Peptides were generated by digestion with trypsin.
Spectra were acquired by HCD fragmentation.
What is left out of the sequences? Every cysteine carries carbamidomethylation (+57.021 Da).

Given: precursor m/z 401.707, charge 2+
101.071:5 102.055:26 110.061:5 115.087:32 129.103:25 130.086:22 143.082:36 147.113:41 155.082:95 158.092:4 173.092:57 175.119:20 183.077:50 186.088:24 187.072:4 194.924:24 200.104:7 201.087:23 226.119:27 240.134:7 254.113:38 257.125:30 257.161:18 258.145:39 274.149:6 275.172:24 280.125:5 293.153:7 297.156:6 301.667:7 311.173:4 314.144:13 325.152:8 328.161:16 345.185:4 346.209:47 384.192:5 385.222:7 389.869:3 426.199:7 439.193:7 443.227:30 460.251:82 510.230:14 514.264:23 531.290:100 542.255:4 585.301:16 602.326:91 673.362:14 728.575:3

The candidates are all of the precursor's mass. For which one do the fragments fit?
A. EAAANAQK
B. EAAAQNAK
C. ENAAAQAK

It's A: EAAANAQK.

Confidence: near certain
Fragment assignments: 101.071 imm Q, 102.055 a1, 115.087 internal AA-CO, 129.103 y1-H2O, 130.086 y1-NH3, 143.082 internal AA, 147.113 y1, 158.092 internal AN-CO, 173.092 a2, 183.077 b2-H2O, 186.088 internal AN, 200.104 internal AQ, 201.087 b2, 254.113 b3-H2O, 257.125 internal AAN, 257.161 y2-H2O, 258.145 y2-NH3, 275.172 y2, 293.153 y6-NH3++, 301.667 y6++, 314.144 internal NAQ, 325.152 b4-H2O, 328.161 internal AAAN, 346.209 y3, 439.193 b5-H2O, 443.227 y4-NH3, 460.251 y4, 510.230 b6-H2O, 514.264 y5-NH3, 531.290 y5, 585.301 y6-NH3, 602.326 y6, 673.362 y7